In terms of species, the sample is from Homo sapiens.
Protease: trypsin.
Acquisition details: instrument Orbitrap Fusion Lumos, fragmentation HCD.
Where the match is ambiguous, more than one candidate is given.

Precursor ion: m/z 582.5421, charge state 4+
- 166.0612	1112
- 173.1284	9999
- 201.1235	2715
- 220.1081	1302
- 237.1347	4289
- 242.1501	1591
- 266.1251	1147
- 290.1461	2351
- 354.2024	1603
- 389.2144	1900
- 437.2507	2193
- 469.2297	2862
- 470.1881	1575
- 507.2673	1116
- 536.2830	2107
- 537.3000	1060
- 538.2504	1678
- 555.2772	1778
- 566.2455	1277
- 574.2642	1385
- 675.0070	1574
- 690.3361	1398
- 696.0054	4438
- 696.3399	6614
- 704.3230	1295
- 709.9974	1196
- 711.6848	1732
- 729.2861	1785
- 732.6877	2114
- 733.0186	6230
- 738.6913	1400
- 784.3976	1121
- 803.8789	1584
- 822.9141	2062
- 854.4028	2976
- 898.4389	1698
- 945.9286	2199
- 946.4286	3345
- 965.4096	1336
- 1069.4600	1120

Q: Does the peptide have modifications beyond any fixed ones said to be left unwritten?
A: Yes; oxidation on M16 and deamidation on N19.

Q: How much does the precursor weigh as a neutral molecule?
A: It is 2326.139 Da, since (m/z − 1.00728) × 4 gives that value.

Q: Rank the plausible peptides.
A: LQGAHLTSILSHEEQM[+15.9949]FVN[+0.9840]R
Reliability: near certain, 99%

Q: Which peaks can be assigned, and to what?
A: 290.1461 -> y2, 389.2144 -> y3, 536.2830 -> y4, 1069.4600 -> y8, 803.8789 -> y13++, 854.4028 -> y14++, 696.0054 -> y18+++, 738.6913 -> y19+++, 242.1501 -> b2, 507.2673 -> b5, 822.9141 -> b15++, 266.1251 -> GAH internal, 696.3399 -> y18+++ iso1